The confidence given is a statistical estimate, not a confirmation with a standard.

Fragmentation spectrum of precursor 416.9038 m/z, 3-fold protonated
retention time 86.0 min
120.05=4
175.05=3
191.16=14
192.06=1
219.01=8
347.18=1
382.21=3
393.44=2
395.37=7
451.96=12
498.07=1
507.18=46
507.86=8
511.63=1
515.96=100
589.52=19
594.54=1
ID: AFQIGTKEVQK [90%]
Chemical formula: C56H93N15O17; Calculated mass: 1247.6874 Da; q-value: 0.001
Fragment ions: 120.05 = imm. F, 191.16 = a2+, 219.01 = b2+, 347.18 = b3+, 393.44 = y10+++, 395.37 = y7++, 451.96 = y8++, 507.18 = y9-H2O++ or y9-NH3++, 515.96 = y9++, 589.52 = y10++

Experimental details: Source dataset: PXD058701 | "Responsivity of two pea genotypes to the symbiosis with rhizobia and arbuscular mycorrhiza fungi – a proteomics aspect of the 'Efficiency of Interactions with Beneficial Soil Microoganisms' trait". The analysed material came from Lathyrus oleraceus. Sample conditions: strain: k-8274 (cv. Vendevil, highly responsive); material: root; treatment: Rhizobium leguminosarum bv. viciae RCAM 1026 + arbuscular mycorrhizal fungi; time: 4 weeks growth; medium: non-sterile soil. Proteins were proteolysed with trypsin. Spectra from LTQ Orbitrap, fragmentation method CID. MS2 resolution: low (0.5 m/z tolerance).